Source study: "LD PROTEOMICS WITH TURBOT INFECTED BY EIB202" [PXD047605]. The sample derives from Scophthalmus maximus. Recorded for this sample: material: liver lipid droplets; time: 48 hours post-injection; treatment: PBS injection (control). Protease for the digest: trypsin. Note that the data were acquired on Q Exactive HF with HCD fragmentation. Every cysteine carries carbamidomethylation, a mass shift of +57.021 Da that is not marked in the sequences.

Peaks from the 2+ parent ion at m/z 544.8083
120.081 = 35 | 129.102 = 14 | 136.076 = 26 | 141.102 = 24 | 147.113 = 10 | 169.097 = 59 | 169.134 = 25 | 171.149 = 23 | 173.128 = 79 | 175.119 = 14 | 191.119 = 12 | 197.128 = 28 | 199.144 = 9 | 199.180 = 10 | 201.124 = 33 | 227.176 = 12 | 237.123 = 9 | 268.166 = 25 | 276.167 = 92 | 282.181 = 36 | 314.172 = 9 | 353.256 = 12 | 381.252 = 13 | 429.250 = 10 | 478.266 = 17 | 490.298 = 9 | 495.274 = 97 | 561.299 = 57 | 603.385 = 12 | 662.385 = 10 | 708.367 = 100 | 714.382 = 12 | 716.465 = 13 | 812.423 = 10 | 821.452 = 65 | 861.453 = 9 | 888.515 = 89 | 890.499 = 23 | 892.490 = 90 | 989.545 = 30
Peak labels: 120.081 -> Imm-F, 141.102 -> internal PA-CO, 169.097 -> internal PA, 169.134 -> a2, 175.119 -> y1, 197.128 -> b2, 268.166 -> b3, 276.167 -> y2, 282.181 -> internal PAL, 353.256 -> a4, 381.252 -> b4, 429.250 -> internal PALF, 495.274 -> y9(2+), 561.299 -> y5, 708.367 -> y6, 821.452 -> y7, 892.490 -> y8, 989.545 -> y9
Call: VPALFGIDTR
Estimated confidence: near certain
Other candidates: none close
Mods: none | Molecular formula: C50H81N13O14 | Monoisotopic mass: 1087.6026 Da | Mass error: -0.5 ppm | Intensity explained: 64% | Bonds covered: 7 of 9 | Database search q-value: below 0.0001 | Observed mass: 1087.602 Da | Stretches of unproven order: G6-D8